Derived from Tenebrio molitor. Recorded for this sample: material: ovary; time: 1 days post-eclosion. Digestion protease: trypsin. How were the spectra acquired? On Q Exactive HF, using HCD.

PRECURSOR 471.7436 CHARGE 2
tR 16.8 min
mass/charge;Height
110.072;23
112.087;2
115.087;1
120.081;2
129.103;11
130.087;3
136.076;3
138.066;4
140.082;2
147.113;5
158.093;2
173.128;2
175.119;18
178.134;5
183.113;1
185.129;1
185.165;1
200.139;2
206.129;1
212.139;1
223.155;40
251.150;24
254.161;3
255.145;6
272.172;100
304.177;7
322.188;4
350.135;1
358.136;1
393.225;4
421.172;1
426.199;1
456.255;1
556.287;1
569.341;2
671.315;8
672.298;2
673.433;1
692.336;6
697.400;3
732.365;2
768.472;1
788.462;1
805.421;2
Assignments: {"110.072": "immonium H", "112.087": "immonium R-NH3", "136.076": "immonium Y", "158.093": "y1-NH3", "175.119": "y1", "185.129": "IA internal", "223.155": "a2", "251.150": "b2", "254.161": "y2-H2O", "255.145": "y2-NH3", "272.172": "y2", "304.177": "b3-H2O", "322.188": "b3", "350.135": "AYD internal", "393.225": "b4", "421.172": "AAYD internal", "556.287": "b5", "671.315": "b6", "692.336": "y6", "805.421": "y7"}
Match: HIAAYDPR, 0.99
Modifications: none
Molecular formula: C42H63N13O12
Monoisotopic mass: 941.4719 Da
Mass error: +0.8 ppm
Species: Tenebrio molitor
Measured neutral mass: 941.473 Da